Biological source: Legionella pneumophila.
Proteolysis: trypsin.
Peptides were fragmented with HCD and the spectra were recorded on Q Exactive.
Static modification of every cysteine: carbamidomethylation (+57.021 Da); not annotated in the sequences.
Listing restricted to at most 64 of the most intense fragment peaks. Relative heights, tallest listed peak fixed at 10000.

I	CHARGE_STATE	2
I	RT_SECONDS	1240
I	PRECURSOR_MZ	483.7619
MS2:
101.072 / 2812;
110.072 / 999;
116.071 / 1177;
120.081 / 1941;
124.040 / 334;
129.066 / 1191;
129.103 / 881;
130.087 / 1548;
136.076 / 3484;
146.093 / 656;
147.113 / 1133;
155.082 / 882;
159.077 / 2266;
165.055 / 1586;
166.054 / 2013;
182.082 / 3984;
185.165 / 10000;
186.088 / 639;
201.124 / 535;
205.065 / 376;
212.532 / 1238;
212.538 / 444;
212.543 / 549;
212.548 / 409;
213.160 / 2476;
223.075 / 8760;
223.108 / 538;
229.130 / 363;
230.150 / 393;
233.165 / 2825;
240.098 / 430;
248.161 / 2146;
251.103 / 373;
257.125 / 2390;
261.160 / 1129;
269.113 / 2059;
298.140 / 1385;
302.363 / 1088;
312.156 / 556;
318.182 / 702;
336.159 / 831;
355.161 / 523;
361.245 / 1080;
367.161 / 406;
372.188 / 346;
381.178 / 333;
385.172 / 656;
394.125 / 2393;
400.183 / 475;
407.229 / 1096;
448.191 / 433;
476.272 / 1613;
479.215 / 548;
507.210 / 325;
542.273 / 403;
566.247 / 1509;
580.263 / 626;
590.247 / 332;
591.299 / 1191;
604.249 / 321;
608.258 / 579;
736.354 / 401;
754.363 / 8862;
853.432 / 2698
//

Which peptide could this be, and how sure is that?
IVYDDLTK
Est. probability: 99%

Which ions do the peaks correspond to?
{"129.10": "y1-H2O", "130.09": "y1-NH3", "136.08": "imm. Y", "147.11": "y1", "185.17": "a2", "213.16": "b2", "230.15": "y2-H2O", "248.16": "y2", "361.25": "y3", "394.13": "internal-YDD", "476.27": "y4", "507.21": "internal-YDDL", "591.30": "y5", "736.35": "y6-H2O", "754.36": "y6", "853.43": "y7"}